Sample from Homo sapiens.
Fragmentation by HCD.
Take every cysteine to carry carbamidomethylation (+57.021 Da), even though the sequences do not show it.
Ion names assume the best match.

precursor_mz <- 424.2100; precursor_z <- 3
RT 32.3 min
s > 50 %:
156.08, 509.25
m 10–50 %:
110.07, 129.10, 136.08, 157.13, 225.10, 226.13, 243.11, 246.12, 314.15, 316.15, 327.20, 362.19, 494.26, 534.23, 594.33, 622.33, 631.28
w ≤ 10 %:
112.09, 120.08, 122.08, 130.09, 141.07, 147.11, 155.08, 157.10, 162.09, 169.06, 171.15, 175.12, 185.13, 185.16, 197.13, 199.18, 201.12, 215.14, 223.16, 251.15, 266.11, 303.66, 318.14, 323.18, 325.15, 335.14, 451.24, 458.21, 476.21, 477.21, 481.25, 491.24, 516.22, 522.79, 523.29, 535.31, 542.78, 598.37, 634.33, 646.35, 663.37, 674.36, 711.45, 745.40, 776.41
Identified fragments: 156.08 [y1], 243.11 [y2], 314.15 [y3], 477.21 [y4], 534.23 [y5], 631.28 [y6], 316.15 [y6++], 494.26 [y9++], 542.78 [y10++], 362.19 [y10+++], 225.10 [y2-H2O], 516.22 [y5-H2O], 169.06 [b2-H2O], 266.11 [b3-H2O], 509.25 [b5-H2O], 622.33 [b6-H2O], 776.41 [b8-H2O], 155.08 [int. GP], 318.14 [int. PGY], 476.21 [int. PGYAS], 110.07 [imm. H], 112.09 [imm. R-NH3], 136.08 [imm. Y]
Peptide: EGPSRLPGYASH 0.99
Matched intensity: 60%; Backbone bonds with an ion: 8 of 11; Precursor neutral mass: 1269.608 Da